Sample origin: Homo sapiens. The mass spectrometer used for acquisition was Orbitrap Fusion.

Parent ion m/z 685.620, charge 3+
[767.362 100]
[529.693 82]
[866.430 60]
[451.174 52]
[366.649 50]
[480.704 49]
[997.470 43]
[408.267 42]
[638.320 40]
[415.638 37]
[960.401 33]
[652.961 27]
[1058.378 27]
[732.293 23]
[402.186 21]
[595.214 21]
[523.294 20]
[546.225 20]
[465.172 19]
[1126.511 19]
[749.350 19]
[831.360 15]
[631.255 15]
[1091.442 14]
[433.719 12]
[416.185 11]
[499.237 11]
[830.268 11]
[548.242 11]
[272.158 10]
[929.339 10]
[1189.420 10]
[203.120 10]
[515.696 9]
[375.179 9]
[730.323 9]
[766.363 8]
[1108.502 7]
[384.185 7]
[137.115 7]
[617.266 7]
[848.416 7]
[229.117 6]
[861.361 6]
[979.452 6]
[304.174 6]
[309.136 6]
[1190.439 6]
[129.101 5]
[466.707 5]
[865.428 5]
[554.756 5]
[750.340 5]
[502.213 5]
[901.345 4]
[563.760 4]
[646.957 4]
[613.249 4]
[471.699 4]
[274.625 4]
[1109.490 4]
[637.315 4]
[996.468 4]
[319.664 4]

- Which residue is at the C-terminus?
  Residue: lysine (K).

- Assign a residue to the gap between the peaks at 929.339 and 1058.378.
  They sit 129.039 apart, and that matches glutamate (E) (residue mass 129.043).

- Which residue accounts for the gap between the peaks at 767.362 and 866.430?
  Observed difference: 99.068. Matching residue: valine (V). Residue mass: 99.068.

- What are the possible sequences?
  {"HR[Label:13C(6)15N(4)]EDS[Phospho]DVEMVEDDSR[Label:13C(6)15N(4)]K[Label:13C(6)15N(2)]": "99%"}

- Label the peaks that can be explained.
  - 137.12: y1-H2O
- 229.12: internal-VE
- 274.63: b4^2
- 304.17: b2
- 309.14: b5-H3PO4^2
- 319.66: y5^2
- 366.65: b6-H3PO4^2
- 375.18: y6-H2O^2
- 384.19: y6^2
- 408.27: y3
- 415.64: b6^2
- 433.72: y7^2
- 465.17: b7^2
- 480.70: b8-H3PO4^2
- 499.24: y8^2
- 523.29: y4
- 529.69: b8^2
- 546.23: b9-H3PO4^2
- 548.24: b4
- 554.76: y9-H2O^2
- 563.76: y9^2
- 595.21: b9^2
- 617.27: b5-H3PO4
- 638.32: y5
- 652.96: prec-H3PO4^3
- 732.29: b6-H3PO4
- 749.35: y6-H2O
- 750.34: y6-NH3
- 767.36: y6
- 830.27: b6
- 831.36: b7-H3PO4
- 848.42: y7-H2O
- 866.43: y7
- 901.35: a7
- 929.34: b7
- 960.40: b8-H3PO4
- 979.45: y8-H2O
- 997.47: y8
- 1058.38: b8
- 1091.44: b9-H3PO4
- 1108.50: y9-H2O
- 1109.49: y9-NH3
- 1126.51: y9
- 1189.42: b9
- 1190.44: b9 iso1

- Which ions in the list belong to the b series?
  b2, b4, b6, b7, b8 and b9.

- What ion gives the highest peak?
  The signal at m/z 767.362 is annotated y6: the last 6 residues (EDDSRK), charge 1+.

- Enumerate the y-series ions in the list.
  y3, y4, y5, y6, y7, y8 and y9.